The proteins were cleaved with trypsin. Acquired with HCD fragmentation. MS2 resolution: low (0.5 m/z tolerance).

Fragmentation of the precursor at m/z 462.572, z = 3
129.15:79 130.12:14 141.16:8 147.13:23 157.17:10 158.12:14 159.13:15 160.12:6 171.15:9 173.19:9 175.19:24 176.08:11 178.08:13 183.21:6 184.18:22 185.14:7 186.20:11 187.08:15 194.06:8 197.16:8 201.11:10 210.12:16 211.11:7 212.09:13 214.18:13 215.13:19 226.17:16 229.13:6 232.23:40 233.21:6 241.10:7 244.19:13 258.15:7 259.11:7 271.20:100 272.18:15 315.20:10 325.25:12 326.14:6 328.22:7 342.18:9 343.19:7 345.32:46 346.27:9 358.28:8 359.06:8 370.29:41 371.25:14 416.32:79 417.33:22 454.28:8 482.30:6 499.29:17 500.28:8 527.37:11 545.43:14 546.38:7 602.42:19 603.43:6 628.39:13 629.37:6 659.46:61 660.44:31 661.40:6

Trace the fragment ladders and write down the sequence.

In neutral form, the 3+ precursor at m/z 462.572 has a mass of 1384.694 Da.

y series (read from the C-terminus; start 19.018, water plus a proton):
y1 175.19: +156.17 = R
y2 232.23: +57.04 = G
y3 345.32: +113.09 = L/I
y4 416.32: +71.00 = A
y5 545.43: +129.11 = E
y6 602.42: +56.99 = G
y7 659.46: +57.04 = G
MH+ - last y ion: 726.24 = a stretch that the mass alone does not identify

b ions read from the N-terminal end; the starting point is a proton (1.007):
b1 157.17: +156.16 = V with the terminal +57.02
b2 271.20: +114.03 = N
b3 370.29: +99.09 = V
b4 499.29: +129.00 = E
b5 628.39: +129.10 = E

Across the two ladders, b 628.39 to the complement of y 659.46: 98.86 = V

Result: (+57.02)-VNVEEVGGEALGR, 1384.695 Da (calculated). These steps cannot tell L from I.

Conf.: 0.85
Assignments: [(129.15, "a1"), (157.17, "b1"), (158.12, "y1-NH3"), (173.19, "y3++"), (175.19, "y1"), (214.18, "y2-H2O"), (232.23, "y2"), (271.20, "b2"), (345.32, "y3"), (370.29, "b3"), (371.25, "b3 isotope"), (416.32, "y4"), (417.33, "y4 isotope"), (482.30, "b4-NH3"), (499.29, "b4"), (527.37, "y5-H2O"), (545.43, "y5"), (602.42, "y6"), (603.43, "y6 isotope"), (628.39, "b5"), (629.37, "b5 isotope"), (659.46, "y7"), (660.44, "y7 isotope")]